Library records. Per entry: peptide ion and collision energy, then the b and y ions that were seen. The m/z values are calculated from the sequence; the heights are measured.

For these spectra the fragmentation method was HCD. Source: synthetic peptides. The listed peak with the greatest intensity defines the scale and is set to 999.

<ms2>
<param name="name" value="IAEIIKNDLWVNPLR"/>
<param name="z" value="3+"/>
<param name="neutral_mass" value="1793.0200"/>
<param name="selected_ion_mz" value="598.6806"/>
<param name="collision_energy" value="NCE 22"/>
<m_z>185.128 299.687 314.171 385.256 392.727 427.255 499.299 505.798 540.339 598.367 598.837 627.851 740.935 784.446 805.457 840.975 1010.588 1012.557</m_z>
<i>160 40 140 100 60 70 170 320 60 639 999 150 210 130 460 180 200 60</i>
<annotation>"b2" "y5 2+" "b3" "y3" "y6 2+" "b4" "y4" "b9 2+" "b5" "y5" "b10 2+" "y10 2+" "y12 2+" "y6" "y13 2+" "y14 2+" "b9" "y8"</annotation>
</ms2>

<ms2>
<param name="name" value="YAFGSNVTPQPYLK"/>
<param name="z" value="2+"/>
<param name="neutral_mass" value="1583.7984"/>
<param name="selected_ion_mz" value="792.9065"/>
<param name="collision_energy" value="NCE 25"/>
<m_z>147.113 235.108 260.197 382.176 423.260 439.198 520.313 526.230 573.811 640.273 648.372 675.856 711.375 739.341 745.424 840.389 846.472 945.540 1059.583 1065.500 1146.615 1203.637 1325.616 1350.705 1421.742 1438.700</m_z>
<i>90 320 70 90 30 60 470 50 10 50 20 370 40 190 889 140 999 250 260 80 220 440 20 160 20 30</i>
<annotation>"y1" "b2" "y2" "b3" "y3" "b4" "y4" "b5" "y10 2+" "b6" "y5" "y12 2+" "y13 2+" "b7" "y6" "b8" "y7" "y8" "y9" "b10" "y10" "y11" "b12" "y12" "y13" "b13"</annotation>
</ms2>

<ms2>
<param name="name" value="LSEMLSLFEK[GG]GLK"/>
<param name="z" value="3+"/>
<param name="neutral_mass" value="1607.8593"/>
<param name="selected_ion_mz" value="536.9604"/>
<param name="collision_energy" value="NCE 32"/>
<m_z>147.113 201.123 317.218 330.166 418.237 461.206 518.295 559.356 661.323 688.399 748.395 835.467 948.551 1035.583 1148.667 1279.708</m_z>
<i>120 240 220 80 110 150 60 330 80 460 70 999 250 699 230 90</i>
<annotation>"y1" "b2" "y3" "b3" "y6 2+" "b4" "y8 2+" "y4" "b6" "y5" "y12 2+" "y6" "y7" "y8" "y9" "y10"</annotation>
</ms2>

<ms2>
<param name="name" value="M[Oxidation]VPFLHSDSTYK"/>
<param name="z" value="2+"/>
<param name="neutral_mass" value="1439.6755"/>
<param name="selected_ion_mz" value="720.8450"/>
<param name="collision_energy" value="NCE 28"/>
<m_z>147.113 247.111 310.176 344.164 419.190 475.733 491.232 498.256 549.267 597.793 604.316 613.283 647.327 700.315 741.375 837.374 950.458 1030.466 1097.526 1131.514 1194.579 1294.577</m_z>
<i>70 200 50 10 10 30 20 70 30 999 20 20 20 120 20 210 110 30 50 10 649 20</i>
<annotation>"y1" "b2" "y2" "b3" "y7 2+" "y8 2+" "b4" "y4" "y9 2+" "y10 2+" "b5" "y5" "y11 2+" "y6" "b6" "y7" "y8" "b9" "y9" "b10" "y10" "b11"</annotation>
</ms2>

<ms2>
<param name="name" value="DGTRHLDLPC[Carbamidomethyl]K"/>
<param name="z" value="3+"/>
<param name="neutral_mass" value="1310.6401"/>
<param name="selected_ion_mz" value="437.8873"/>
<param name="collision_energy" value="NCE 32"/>
<m_z>147.113 173.056 202.602 284.135 307.143 340.677 373.199 398.191 404.196 430.204 441.729 454.733 503.259 517.280 519.779 567.263 570.303 598.814 632.307 680.347 745.391 795.374 908.458</m_z>
<i>200 20 60 190 270 410 20 999 999 200 40 250 70 250 10 500 40 50 270 160 70 410 230</i>
<annotation>"y1" "b2" "y3 2+" "b5 2+" "y2" "b6 2+" "y6 2+" "b7 2+" "y3" "b4" "y7 2+" "b8 2+" "b9 2+" "y4" "y8 2+" "b5" "y9 2+" "y10 2+" "y5" "b6" "y6" "b7" "b8"</annotation>
</ms2>

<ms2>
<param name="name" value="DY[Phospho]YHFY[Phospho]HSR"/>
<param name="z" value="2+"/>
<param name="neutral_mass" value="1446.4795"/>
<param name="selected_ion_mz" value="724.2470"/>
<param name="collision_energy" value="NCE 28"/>
<m_z>175.119 262.151 359.064 399.210 463.687 522.127 545.219 642.240 659.186 666.734 789.308 806.255 926.367 1049.284 1089.430 1186.343</m_z>
<i>190 160 410 240 849 110 579 460 519 619 999 200 460 160 50 130</i>
<annotation>"y1" "y2" "b2" "y3" "y6 2+" "b3" "y7 2+" "y4" "b4" "y8 2+" "y5" "b5" "y6" "b6" "y7" "b7"</annotation>
</ms2>